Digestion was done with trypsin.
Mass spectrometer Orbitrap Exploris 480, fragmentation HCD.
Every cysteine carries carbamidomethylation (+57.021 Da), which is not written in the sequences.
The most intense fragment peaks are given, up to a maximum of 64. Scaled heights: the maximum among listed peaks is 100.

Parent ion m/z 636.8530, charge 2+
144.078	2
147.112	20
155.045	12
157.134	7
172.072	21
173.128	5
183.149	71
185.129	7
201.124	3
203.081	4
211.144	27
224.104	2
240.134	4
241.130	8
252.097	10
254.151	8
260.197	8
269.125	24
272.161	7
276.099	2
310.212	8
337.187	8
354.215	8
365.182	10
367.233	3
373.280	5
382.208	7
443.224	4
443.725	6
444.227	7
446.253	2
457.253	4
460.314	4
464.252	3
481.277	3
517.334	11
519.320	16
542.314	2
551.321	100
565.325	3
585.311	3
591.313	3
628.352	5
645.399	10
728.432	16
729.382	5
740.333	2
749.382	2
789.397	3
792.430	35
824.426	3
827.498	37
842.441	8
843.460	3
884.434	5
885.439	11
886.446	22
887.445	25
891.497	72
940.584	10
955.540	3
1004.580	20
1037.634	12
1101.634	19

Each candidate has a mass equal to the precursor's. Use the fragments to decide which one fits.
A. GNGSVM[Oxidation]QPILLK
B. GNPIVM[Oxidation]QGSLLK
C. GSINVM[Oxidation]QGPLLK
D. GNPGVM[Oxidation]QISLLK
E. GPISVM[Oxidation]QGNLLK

Candidate B, GNPIVM[Oxidation]QGSLLK.

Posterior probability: 0.99
Matched peaks:
a2: 144.08
y1: 147.11
b2-NH3: 155.05
b2: 172.07
internal-SL-CO: 173.13
internal-PI-CO: 183.15
internal-SL: 201.12
internal-PI: 211.14
a3: 241.13
b3-NH3: 252.10
y2: 260.20
b3: 269.13
internal-M[Oxidation]Q: 276.10
internal-PIV: 310.21
a4: 354.22
b4-NH3: 365.18
y3: 373.28
b4: 382.21
y8++: 446.25
y4: 460.31
b5-NH3: 464.25
b5: 481.28
y5: 517.33
y10-CH4SO++: 519.32
y10-H2O++: 542.31
y10++: 551.32
y6: 645.40
y7-CH4SO: 728.43
y7: 792.43
y8-CH4SO: 827.50
y8: 891.50
y9-CH4SO: 940.58
y9: 1004.58
y10-CH4SO: 1037.63
y10: 1101.63